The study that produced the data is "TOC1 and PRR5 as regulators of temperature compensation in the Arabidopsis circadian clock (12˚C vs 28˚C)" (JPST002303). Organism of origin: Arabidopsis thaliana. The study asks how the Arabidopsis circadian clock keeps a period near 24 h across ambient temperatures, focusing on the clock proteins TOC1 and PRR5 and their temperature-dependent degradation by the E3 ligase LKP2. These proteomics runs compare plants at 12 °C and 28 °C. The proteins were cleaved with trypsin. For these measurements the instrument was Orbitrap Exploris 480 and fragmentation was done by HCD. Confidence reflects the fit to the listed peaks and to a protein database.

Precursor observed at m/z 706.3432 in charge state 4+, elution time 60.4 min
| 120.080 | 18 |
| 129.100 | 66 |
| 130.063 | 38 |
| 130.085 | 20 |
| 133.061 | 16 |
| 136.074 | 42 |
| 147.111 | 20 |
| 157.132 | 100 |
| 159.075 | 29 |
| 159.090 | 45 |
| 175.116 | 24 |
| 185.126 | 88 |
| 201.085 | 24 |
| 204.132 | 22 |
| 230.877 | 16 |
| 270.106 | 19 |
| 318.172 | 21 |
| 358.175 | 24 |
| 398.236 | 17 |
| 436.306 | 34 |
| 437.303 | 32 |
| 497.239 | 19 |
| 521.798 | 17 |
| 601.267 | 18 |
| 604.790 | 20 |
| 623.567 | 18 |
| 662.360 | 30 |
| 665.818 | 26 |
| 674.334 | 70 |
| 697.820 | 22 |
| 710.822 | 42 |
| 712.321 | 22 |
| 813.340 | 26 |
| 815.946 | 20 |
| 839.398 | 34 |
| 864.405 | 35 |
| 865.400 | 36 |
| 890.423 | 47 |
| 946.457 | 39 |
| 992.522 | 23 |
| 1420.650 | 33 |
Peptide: LAESAADC(cam)ILTKEPDTDKSDSVGMLR
Reliability: 90%
Could also be: -
Modifications: carbamidomethylation on C8
Formula: C116H196N32O45S2
Precursor error: -1.3 ppm
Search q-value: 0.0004
Neutral mass: 2821.344 Da
Peak labels:
m/z 175.12: y1 +R
m/z 662.36: y6
m/z 864.41: y8 +SD
m/z 604.79: y11^2 +TDK
m/z 1420.65: y13 +PD
m/z 710.82: y13^2
m/z 839.40: y15^2 +KE
m/z 946.46: y17^2 +LT
m/z 185.13: b2 +LA
m/z 157.13: a2